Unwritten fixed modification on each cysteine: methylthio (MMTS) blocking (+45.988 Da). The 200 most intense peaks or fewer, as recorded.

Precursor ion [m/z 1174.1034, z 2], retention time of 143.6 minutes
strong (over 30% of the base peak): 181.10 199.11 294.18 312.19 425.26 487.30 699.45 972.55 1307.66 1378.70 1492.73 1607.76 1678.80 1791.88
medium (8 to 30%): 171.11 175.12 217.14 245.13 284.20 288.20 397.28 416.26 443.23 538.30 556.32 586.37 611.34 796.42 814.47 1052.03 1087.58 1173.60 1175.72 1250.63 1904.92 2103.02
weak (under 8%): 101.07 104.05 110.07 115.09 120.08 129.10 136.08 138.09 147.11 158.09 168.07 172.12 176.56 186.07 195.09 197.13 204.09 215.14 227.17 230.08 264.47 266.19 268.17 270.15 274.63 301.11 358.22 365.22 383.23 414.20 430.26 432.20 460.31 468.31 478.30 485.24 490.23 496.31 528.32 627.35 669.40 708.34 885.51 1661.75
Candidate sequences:
- MIPTIIADNAGYDSADLVAQLR (99%)
Modified residues: none; Calculated monoisotopic mass: 2346.1889 Da; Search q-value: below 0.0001; Organism: Gallus gallus
Peak annotations:
175.12,y1
288.20,y2
416.26,y3
487.30,y4
586.37,y5
699.45,y6
814.47,y7
885.51,y8
972.55,y9
1087.58,y10
1250.63,y11
1307.66,y12
1378.70,y13
1492.73,y14
1607.76,y15
1678.80,y16
1791.88,y17
1052.03,y20++
245.13,b2
443.23,b4
556.32,b5
669.40,b6
158.09,y1-NH3
538.30,b5-H2O
217.14,a2
528.32,a5
171.11,internal VA
181.10,internal PT-H2O
197.13,internal TI-H2O
199.11,internal PT
215.14,internal TI
227.17,internal II
230.08,internal DN
284.20,internal LVA
294.18,internal IPT-H2O
301.11,internal ADN
312.19,internal IPT
414.20,internal IADN
496.31,internal PTIIA
611.34,internal PTIIAD
101.07,Q immonium
104.05,M immonium
136.08,Y immonium

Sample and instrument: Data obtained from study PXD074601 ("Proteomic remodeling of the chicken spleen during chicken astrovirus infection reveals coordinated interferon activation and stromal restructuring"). Organism(s): Gallus gallus. Sample conditions: strain: specific-pathogen-free White Leghorn; material: spleen; time: 4 days post-infection. The protein sample was treated with trypsin for digestion. Run on Q Exactive.